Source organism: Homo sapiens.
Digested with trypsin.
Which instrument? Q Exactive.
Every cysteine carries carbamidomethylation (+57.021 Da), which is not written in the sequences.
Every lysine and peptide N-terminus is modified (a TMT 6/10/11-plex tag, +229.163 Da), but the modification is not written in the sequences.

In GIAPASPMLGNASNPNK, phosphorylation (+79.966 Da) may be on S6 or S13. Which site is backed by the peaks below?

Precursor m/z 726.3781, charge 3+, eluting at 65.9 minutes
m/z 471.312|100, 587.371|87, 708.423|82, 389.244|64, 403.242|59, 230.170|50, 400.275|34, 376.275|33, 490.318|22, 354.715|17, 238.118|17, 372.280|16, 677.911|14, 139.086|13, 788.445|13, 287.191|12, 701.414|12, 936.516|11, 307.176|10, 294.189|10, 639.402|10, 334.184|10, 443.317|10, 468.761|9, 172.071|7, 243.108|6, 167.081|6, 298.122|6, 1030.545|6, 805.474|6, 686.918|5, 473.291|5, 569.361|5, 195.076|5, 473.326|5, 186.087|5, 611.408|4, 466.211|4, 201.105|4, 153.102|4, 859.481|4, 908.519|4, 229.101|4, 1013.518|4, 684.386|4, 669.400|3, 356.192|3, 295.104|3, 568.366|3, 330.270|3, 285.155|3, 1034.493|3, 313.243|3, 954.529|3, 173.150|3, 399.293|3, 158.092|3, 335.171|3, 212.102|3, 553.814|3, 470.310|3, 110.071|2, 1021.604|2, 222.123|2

y5 at 788.445, y6 at 859.481 and y8 at 1030.545 can be matched with the modification on S6, but not with it on S13. The residue carrying it is S6: GIAPAS[Phospho]PMLGNASNPNK.

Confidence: confident
Identified fragments:
  158.092 int(NA-CO)
  172.071 int(GN)
  186.087 int(NA)
  201.105 int(PM-CO)
  212.102 int(NP)
  229.101 int(PM)
  230.170 tag ion
  243.108 int(GNA)
  285.155 int(LGN)
  287.191 b1
  294.189 y3++
  356.192 int(LGNA)
  372.280 a2
  376.275 y1
  400.275 b2
  443.317 a3
  471.312 b3
  473.291 y2-NH3
  490.318 y2
  568.366 b4
  569.361 y3-H2O
  587.371 y3
  611.408 a5
  639.402 b5
  684.386 y4-NH3
  701.414 y4
  708.423 b6-H3PO4
  788.445 y5
  805.474 b7-H3PO4
  859.481 y6
  936.516 b8-H3PO4
  1013.518 y8-NH3
  1030.545 y8
  1034.493 b8